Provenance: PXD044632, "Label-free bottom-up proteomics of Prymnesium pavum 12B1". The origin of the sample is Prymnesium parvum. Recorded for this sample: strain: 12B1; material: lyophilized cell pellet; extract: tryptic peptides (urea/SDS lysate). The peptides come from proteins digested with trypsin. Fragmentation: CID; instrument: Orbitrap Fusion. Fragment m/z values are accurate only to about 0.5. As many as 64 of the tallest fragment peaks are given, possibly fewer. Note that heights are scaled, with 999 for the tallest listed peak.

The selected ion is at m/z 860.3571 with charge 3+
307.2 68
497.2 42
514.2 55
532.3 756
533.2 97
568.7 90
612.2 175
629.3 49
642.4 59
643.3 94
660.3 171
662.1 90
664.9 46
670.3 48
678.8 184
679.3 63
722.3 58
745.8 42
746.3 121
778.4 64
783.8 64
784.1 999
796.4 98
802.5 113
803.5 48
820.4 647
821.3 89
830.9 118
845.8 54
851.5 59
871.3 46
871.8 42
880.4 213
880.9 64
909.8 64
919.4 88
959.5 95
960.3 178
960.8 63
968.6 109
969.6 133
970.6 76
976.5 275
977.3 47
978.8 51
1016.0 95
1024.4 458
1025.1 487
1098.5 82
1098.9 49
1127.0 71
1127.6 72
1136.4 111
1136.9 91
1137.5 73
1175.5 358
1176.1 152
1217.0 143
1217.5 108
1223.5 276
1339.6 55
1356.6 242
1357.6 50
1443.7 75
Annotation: 307.2 = y2, 532.3 = y4, 660.3 = y5, 820.4 = y6, 919.4 = y7, 976.5 = y8, 1136.4 = y9, 568.7 = y9^2, 1223.5 = y10, 612.2 = y10^2, 662.1 = y11^2, 845.8 = y14^2, 1025.1 = y17^2, 1098.5 = y18^2, 1127.0 = y19^2, 1175.5 = y20^2, 784.1 = y20^3, 629.3 = b11^2, 1356.6 = b12, 678.8 = b12^2, 1443.7 = b13, 722.3 = b13^2, 802.5 = b14^2, 830.9 = b15^2, 880.4 = b16^2, 960.3 = b17^2, 1024.4 = b18^2, 1136.9 = b20^2, 1217.0 = b21^2, 642.4 = y5-H2O, 643.3 = y5-NH3, 1339.6 = b12-NH3, 959.5 = y16^2 or y8-NH3, 533.2 = y4 M+1, 821.3 = y6 M+1, 977.3 = y8 M+1, 1357.6 = b12 M+1
Possible peptides:
* DNPGFMNLHC[+57.0215]AVSC[+57.0215]GVC[+57.0215]QPQC[+57.0215]K (confidence 0.99)
Mods: carbamidomethylation on C10, carbamidomethylation on C14, carbamidomethylation on C17 and carbamidomethylation on C21; Calculated monoisotopic mass: 2578.0644 Da; Error: -5.8 ppm; Share of listed intensity explained: 79%; Bond coverage: 15 of 21; Residues the ladder does not order: D1-N2, M6-L8, H9-A11, P19-Q20